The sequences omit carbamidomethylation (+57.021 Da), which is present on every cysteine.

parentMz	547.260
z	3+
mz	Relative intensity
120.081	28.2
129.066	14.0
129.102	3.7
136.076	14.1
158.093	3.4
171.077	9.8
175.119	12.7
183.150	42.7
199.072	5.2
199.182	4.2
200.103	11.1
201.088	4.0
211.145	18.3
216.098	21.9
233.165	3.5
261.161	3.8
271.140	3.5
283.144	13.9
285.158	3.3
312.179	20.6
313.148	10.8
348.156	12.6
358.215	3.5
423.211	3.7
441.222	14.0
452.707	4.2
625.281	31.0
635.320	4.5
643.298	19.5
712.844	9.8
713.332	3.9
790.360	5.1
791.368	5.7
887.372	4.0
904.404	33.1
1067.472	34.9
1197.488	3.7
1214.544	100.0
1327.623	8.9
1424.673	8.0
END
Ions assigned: y8 = 1214.544, PI-CO internal = 183.150, y7 = 1067.472, y6 = 904.404, y4-H2O = 625.281, imm F = 120.081, b2 = 216.098, y2 = 312.179, y4 = 643.298, PI internal = 211.145, imm Y = 136.076, y3 = 441.222, y1 = 175.119, b3 = 313.148, y10²⁺ = 712.844, y9 = 1327.623, y10 = 1424.673, b2-NH3 = 199.072, y5 = 790.360, PIFYN internal = 635.320, y6²⁺ = 452.707, y6-NH3 = 887.372, IF internal = 261.161, y3-H2O = 423.211, PIF internal = 358.215, IF-CO internal = 233.165, y1-NH3 = 158.093, a3 = 285.158
Putative peptide: TNPIFYNFW[+15.9949]EHR (90%)
Mods: oxidation on W9
Formula: C78H102N20O20
Calculated mass: 1638.7579 Da
Cleavages seen: 10 of 11
Neutral mass: 1638.758 Da

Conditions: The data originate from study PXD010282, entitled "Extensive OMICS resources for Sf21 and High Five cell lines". The study's record names Spodoptera frugiperda and Trichoplusia ni. Sample conditions: strain: High Five; material: cells; extract: tryptic peptides, high pH reversed-phase prefractionated; method: MaxQuant Andromeda peak list, HCD FTMS. Protease for the digest: trypsin. Peaks come from MaxQuant's processed lists, in which most multiply charged fragments are given as 1+.